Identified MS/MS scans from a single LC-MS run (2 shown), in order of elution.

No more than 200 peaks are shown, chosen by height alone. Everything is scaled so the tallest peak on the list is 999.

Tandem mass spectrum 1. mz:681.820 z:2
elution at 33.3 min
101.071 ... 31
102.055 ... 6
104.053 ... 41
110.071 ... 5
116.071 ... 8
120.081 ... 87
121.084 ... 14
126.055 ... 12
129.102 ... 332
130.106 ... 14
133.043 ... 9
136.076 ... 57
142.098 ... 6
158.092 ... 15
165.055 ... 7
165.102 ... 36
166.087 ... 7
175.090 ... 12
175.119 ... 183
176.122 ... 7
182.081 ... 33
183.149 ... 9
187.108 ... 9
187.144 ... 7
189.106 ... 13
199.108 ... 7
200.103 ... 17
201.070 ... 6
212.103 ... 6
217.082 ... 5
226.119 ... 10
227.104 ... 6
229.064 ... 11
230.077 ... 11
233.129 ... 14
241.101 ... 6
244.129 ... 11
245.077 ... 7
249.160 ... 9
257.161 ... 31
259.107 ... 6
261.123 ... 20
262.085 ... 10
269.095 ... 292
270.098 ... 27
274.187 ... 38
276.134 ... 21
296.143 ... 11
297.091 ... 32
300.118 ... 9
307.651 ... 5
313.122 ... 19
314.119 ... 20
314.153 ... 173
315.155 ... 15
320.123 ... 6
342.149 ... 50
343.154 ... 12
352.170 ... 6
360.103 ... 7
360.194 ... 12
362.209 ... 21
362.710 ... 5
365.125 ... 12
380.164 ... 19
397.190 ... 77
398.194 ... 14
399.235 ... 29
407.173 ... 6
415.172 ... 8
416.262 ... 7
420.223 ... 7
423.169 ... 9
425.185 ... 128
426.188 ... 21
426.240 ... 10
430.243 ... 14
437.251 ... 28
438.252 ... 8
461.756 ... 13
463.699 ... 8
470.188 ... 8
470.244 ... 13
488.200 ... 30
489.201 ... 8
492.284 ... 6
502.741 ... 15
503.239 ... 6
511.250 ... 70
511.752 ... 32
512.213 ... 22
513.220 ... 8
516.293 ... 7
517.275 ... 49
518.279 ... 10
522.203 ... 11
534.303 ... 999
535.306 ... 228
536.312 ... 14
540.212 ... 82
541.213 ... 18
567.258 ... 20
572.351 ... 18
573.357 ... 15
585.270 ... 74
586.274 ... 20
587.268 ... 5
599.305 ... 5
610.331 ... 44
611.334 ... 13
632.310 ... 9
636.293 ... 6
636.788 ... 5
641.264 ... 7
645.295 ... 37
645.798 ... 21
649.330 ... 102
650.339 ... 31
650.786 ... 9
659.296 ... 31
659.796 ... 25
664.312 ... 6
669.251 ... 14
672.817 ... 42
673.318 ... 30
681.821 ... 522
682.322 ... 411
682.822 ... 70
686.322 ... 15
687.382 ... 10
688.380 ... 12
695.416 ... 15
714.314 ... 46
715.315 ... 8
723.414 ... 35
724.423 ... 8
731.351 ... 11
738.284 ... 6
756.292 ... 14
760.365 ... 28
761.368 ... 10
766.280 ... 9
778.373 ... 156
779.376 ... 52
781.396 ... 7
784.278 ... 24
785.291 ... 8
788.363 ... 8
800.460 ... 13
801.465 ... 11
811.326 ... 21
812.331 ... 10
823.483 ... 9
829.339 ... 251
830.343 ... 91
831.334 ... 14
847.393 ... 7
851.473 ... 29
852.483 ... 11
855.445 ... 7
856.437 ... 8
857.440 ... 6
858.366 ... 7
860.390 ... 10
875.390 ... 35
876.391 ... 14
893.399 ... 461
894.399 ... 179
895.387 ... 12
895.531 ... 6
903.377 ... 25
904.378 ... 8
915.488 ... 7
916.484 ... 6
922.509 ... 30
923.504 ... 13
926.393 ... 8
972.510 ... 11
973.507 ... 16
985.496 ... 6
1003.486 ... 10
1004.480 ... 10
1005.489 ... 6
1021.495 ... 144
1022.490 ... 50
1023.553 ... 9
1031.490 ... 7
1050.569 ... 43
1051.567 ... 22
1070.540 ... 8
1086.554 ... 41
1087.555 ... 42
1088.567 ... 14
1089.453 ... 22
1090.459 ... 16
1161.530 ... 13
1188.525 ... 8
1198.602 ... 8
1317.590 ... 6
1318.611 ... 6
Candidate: C[+125.0477]LKDEDPYVR [0.90]
Peak assignments: y1 at 175.12, y2 at 274.19, y3 at 437.25, y4 at 534.30, y5 at 649.33, y6 at 778.37, y7 at 893.40, y8 at 1021.50, y8++ at 511.25, b2 at 342.15, b3 at 470.24, b4 at 585.27, b5 at 714.31, b6 at 829.34, b6++ at 415.17, b7 at 926.39, b7++ at 463.70, b8 at 1089.45, b9 at 1188.53, y1-NH3 at 158.09, y2-NH3 at 257.16, y3-NH3 at 420.22, y4-H2O at 516.29, y4-NH3 at 517.28, y5-NH3 at 632.31, y6-H2O at 760.37, y7-H2O at 875.39, y8-H2O at 1003.49, y8-NH3++ at 502.74, b4-H2O at 567.26, b6-H2O at 811.33, a1 at 201.07, a2 at 314.15, a5 at 686.32, precursor-H2O++ at 672.82, precursor++ at 681.82, internal DE-CO at 217.08, internal PY-CO at 233.13, internal KD at 244.13, internal DE at 245.08, internal PY at 261.12, internal DED at 360.10, internal PYV at 360.19, internal KDED at 488.20, immonium E at 102.06, immonium Y at 136.08, y1 13C at 176.12, a2 13C at 315.16, b2 13C at 343.15, y3 13C at 438.25, internal KDED 13C at 489.20, y8-NH3++ 13C at 503.24, y8++ 13C at 511.75, y4-NH3 13C at 518.28, y4 13C at 535.31, y4 13C2 at 536.31, b4 13C at 586.27, y5 13C at 650.34, precursor-H2O++ 13C at 673.32, precursor++ 13C at 682.32, precursor++ 13C2 at 682.82, b5 13C at 715.32, y6-H2O 13C at 761.37, y6 13C at 779.38, b6-H2O 13C at 812.33, b6 13C at 830.34, y7-H2O 13C at 876.39, y7 13C at 894.40, y8 13C at 1022.49, b8 13C at 1090.46

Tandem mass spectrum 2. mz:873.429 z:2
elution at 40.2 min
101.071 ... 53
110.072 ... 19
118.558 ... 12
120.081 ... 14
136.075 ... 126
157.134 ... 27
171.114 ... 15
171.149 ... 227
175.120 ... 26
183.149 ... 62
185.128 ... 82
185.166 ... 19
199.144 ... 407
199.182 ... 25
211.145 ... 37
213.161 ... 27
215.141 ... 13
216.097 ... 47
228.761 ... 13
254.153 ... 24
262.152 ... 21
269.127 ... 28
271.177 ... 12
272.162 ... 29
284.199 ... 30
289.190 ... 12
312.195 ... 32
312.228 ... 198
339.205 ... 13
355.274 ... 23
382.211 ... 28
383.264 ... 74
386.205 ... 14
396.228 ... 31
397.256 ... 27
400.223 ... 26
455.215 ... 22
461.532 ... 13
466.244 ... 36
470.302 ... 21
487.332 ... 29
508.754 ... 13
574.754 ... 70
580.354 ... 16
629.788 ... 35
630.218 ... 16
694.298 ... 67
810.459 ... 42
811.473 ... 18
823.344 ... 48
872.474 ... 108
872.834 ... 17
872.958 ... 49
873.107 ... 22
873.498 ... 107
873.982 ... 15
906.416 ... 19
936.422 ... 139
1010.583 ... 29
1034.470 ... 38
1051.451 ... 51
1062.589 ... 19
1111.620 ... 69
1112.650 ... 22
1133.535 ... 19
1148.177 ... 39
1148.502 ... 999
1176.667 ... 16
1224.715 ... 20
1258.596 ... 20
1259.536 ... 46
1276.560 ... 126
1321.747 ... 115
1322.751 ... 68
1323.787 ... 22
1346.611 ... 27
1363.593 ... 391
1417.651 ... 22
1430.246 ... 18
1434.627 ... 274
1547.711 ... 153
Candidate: VVLASQPDLEC[+125.0477]GFSR [0.90]
Peak assignments: y1 at 175.12, y2 at 262.15, y4 at 466.24, y5 at 694.30, y6 at 823.34, y7 at 936.42, y8 at 1051.45, y9 at 1148.50, y9++ at 574.75, y10 at 1276.56, y11 at 1363.59, y12 at 1434.63, y13 at 1547.71, b2 at 199.14, b3 at 312.23, b4 at 383.26, b5 at 470.30, y10-NH3 at 1259.54, a2 at 171.15, internal LA-CO at 157.13, internal LA at 185.13, internal VL-CO at 185.17, internal VL at 213.16, internal SQ at 216.10, internal LAS at 272.16, internal PDLE at 455.22, immonium Q at 101.07, immonium F at 120.08

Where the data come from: Organism: Homo sapiens. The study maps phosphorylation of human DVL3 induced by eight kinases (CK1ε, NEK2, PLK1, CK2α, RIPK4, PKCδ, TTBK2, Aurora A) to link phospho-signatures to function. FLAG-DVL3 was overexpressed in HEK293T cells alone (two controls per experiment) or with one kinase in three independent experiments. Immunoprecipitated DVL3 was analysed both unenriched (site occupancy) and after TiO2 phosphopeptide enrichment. Enzymatic digestion was performed using trypsin. The peptide ions were fragmented by HCD; the mass spectrometer was LTQ Orbitrap Elite.